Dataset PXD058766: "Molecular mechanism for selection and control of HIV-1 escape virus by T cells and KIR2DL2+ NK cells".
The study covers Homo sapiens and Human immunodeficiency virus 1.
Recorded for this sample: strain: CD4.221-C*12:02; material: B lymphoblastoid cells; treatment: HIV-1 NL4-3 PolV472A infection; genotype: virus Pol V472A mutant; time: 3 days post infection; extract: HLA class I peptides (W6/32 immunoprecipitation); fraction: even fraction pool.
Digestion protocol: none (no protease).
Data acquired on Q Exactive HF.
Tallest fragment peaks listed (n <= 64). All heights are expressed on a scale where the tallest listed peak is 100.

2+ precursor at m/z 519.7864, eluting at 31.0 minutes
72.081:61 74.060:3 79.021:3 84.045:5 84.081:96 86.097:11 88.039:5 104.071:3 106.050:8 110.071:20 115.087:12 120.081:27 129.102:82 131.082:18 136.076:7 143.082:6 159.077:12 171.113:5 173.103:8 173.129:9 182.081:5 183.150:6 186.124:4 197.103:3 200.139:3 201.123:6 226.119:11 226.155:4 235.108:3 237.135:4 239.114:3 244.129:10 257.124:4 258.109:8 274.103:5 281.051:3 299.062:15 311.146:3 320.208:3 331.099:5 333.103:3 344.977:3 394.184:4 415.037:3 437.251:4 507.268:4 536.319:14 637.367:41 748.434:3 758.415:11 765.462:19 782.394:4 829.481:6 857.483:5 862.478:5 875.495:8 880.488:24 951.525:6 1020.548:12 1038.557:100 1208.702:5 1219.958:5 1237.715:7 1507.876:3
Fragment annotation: 182.081 y1, 437.251 y3, 536.319 y4, 637.367 y5, 765.462 y6, 880.488 y7, 951.525 y8, 159.077 b2, 274.103 b3, 758.415 b7, 857.483 b8, 748.434 y6-NH3, 862.478 y7-H2O, 131.082 a2, 1038.557 precursor, 72.081 imm. V, 74.060 imm. T, 84.081 imm. K-NH3, 88.039 imm. D, 136.076 imm. Y
Top candidate: SADKTVRVY
How sure: fairly high, 90%
Modifications: none
Elemental formula: C45H75N13O15
Theoretical neutral mass: 1037.5506 Da
Error: +7.4 ppm
Intensity explained: 55%
Backbone bonds with an ion: 8 of 8
Protein match: Zinc finger protein 106 (ZNF106, Q9H2Y7)
Location: 1548-1556
Protein's organism: Homo sapiens
Neutral mass: 1037.558 Da
Probably mixed in: AADFQLHTH [z=2] - 143.082 b2, 257.124 y2, 258.109 b3, 394.184 y3, 507.268 y4, 782.394 y6